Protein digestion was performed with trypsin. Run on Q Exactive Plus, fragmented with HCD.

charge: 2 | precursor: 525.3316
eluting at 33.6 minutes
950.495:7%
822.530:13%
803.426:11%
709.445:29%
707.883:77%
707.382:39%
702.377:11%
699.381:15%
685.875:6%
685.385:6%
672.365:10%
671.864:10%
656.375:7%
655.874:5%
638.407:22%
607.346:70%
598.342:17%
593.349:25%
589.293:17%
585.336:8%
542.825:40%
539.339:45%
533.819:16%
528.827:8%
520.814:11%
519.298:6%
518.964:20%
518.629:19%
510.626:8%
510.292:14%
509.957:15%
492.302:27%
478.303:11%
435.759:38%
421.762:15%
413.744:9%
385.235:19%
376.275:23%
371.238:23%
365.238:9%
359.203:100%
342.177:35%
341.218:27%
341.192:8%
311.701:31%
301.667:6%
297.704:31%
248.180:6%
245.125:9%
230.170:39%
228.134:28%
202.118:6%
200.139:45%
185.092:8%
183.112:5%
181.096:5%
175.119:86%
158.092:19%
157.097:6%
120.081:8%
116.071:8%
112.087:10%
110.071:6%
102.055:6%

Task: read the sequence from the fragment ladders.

Precursor (2+) at m/z 525.3316: neutral mass 1048.649 Da.

The y series is read from the C-terminus and starts from water plus a proton (19.018):
y1 376.275: +357.257 = K(+229.16)
y2 539.339: +163.064 = Y
y3 638.407: +99.068 = V
y4 709.445: +71.038 = A
y5 822.530: +113.085 = L/I
Last y ion to whole peptide (MH+): 227.13 = a gap (could be A + R, or L/I + N, or Q + V, in either order)

b ions: N-terminus first, starting mass one proton (1.007):
b2 228.134: +227.127 = a gap (could be A + R, or L/I + N, or Q + V, in either order)
b3 341.218: +113.084 = L/I

Result: [227.127 Da]LAVYK[TMT6plex], incomplete where a mass is shown. L is written for L/I.

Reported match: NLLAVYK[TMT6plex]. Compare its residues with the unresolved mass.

227.127 Da is NL, whose residues add up to 227.127.
Whole peptide: calculated 1048.648 Da, measured 1048.649.

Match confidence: 0.98
Annotation: 200.14: a2 | 228.13: b2 | 230.17: cleaved tag | 341.22: b3 | 376.28: y1 | 539.34: y2 | 638.41: y3 | 656.38: b6-18 | 709.45: y4 | 822.53: y5